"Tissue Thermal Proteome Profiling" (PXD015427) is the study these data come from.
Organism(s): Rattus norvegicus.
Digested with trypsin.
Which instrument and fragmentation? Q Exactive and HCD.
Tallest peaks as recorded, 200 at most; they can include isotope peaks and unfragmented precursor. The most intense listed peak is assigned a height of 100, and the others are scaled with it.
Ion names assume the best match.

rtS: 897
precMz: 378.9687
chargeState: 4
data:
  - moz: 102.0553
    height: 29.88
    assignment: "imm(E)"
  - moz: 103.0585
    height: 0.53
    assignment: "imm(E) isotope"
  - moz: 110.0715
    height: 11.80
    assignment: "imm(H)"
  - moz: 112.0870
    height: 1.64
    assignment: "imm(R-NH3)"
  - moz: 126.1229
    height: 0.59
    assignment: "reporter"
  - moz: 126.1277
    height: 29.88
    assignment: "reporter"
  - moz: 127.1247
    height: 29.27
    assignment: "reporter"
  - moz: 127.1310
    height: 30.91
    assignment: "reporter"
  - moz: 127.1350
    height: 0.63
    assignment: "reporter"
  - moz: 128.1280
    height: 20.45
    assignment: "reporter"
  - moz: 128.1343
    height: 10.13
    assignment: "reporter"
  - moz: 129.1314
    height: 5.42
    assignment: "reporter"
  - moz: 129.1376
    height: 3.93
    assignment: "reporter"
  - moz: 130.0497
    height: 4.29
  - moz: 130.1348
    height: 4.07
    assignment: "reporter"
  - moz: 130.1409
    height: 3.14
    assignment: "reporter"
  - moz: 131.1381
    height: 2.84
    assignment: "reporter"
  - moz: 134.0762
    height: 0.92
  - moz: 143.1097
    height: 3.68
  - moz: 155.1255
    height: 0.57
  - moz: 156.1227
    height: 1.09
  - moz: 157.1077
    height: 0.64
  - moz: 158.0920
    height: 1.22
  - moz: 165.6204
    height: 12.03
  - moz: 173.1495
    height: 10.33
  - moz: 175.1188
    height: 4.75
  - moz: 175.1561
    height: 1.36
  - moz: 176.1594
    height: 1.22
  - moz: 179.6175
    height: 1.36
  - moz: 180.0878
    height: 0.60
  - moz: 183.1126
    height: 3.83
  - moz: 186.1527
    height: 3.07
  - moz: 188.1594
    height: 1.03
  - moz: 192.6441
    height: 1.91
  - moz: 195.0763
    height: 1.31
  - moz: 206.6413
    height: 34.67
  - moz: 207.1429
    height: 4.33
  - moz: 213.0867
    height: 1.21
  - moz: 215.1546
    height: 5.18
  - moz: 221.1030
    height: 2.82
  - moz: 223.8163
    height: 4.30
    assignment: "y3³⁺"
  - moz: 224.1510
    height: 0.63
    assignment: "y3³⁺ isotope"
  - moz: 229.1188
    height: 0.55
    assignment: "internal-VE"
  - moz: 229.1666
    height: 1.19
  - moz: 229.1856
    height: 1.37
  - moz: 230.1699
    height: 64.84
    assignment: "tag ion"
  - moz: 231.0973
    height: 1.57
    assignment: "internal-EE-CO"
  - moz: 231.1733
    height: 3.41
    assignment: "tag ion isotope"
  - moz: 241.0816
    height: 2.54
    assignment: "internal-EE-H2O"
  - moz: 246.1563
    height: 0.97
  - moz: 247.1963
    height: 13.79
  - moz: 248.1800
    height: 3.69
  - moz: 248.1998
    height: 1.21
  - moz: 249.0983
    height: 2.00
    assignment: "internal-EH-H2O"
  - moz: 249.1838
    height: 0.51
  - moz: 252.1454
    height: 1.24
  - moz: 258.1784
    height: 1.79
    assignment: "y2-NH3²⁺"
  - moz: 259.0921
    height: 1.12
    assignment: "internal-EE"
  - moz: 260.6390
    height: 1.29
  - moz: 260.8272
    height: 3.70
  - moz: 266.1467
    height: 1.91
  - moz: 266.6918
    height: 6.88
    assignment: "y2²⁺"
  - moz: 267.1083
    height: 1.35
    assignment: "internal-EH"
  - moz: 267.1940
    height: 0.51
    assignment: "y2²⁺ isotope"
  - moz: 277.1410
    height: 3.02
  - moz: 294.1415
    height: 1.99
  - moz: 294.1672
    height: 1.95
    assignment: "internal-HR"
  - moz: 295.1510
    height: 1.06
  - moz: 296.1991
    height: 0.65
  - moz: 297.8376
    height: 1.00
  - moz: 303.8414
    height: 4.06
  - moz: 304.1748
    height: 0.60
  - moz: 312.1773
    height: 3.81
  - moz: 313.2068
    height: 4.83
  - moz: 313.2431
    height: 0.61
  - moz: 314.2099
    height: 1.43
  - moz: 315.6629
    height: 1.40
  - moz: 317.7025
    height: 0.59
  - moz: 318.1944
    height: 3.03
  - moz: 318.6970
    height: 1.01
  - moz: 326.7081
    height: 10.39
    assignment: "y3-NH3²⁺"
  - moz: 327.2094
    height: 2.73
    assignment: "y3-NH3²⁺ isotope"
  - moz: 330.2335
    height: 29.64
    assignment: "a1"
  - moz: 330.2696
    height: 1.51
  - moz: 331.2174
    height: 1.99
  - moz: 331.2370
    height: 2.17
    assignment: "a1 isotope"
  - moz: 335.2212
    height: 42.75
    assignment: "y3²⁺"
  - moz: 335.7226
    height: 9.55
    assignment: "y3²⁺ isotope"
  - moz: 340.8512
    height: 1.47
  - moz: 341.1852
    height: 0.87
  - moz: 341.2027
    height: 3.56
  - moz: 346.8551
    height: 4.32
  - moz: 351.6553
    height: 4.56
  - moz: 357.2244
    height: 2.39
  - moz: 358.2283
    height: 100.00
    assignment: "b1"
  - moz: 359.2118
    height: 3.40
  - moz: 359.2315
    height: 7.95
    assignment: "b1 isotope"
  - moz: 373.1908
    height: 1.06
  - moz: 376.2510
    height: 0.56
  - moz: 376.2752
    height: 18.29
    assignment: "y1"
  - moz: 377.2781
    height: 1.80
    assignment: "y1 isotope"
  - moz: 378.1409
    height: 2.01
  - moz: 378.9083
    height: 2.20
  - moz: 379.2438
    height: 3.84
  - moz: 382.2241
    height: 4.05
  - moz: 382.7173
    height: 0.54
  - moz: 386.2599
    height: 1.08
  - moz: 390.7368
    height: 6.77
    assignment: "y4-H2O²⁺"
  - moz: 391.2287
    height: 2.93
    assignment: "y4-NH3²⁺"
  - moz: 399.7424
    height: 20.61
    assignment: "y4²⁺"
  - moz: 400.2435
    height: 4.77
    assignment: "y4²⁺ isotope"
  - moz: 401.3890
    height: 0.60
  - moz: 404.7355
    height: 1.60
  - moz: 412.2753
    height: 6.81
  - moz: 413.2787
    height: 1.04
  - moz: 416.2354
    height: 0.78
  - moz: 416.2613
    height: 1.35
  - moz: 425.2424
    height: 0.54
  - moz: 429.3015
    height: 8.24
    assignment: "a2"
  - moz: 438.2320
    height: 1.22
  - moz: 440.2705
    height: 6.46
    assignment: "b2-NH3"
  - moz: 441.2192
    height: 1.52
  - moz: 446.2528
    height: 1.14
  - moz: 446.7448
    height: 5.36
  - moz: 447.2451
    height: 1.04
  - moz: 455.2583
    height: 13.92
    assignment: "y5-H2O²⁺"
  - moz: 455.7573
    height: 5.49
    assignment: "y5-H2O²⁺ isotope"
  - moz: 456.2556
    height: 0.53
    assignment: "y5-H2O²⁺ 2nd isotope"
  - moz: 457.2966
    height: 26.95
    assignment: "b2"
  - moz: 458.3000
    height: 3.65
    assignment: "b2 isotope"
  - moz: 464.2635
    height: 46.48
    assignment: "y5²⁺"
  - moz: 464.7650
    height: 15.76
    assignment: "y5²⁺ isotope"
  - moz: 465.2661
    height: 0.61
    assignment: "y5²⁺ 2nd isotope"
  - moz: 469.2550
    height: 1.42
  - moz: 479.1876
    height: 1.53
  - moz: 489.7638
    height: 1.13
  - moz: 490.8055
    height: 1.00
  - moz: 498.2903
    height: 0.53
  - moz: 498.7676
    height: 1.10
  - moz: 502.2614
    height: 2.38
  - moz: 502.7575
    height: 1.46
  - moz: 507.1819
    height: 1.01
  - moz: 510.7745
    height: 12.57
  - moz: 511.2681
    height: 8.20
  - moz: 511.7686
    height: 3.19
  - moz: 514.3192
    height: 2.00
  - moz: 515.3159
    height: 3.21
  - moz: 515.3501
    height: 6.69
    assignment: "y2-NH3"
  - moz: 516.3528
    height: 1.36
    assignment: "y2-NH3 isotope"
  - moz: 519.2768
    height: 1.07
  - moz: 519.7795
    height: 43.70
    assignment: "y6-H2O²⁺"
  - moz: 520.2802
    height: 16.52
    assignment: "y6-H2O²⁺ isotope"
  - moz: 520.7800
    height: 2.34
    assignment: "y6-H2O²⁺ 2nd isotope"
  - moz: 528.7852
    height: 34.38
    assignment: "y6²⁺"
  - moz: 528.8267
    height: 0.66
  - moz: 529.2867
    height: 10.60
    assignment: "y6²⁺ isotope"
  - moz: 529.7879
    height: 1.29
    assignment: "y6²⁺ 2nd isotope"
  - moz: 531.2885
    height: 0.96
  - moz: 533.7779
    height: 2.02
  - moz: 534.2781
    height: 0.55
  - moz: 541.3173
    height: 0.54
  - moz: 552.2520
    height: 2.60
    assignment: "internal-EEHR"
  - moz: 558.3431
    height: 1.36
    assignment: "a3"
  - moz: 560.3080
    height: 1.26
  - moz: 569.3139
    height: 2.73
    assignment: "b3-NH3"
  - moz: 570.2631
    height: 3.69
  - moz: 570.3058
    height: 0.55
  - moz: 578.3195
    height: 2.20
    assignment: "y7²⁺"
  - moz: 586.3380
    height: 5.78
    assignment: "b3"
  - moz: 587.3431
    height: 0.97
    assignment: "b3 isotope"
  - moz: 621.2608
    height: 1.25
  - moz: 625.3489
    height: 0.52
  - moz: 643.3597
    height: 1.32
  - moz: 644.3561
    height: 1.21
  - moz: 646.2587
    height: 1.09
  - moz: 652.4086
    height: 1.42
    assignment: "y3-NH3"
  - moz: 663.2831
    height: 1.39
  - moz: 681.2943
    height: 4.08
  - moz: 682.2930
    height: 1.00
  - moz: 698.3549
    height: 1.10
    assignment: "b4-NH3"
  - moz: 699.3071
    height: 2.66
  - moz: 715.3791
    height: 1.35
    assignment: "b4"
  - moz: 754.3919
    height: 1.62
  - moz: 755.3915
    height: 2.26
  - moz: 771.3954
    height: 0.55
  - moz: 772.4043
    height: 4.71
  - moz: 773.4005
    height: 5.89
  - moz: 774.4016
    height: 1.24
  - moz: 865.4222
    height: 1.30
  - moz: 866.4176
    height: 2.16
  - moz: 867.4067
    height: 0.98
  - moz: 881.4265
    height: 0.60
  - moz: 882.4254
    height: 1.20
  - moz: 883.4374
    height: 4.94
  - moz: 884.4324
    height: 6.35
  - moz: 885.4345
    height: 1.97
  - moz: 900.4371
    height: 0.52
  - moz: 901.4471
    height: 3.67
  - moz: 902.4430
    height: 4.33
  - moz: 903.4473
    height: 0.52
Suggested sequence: [TMT6plex]-QVEEEHRK[TMT6plex] - very high
Modified residues: a TMT 6/10/11-plex tag on the N-terminus and a TMT 6/10/11-plex tag on K8 | Chemical formula: C59[13C]8H111N17[15N]2O20 | Calculated monoisotopic mass: 1511.8462 Da | Share of listed intensity explained: 70% | Cleavages seen: 7 of 7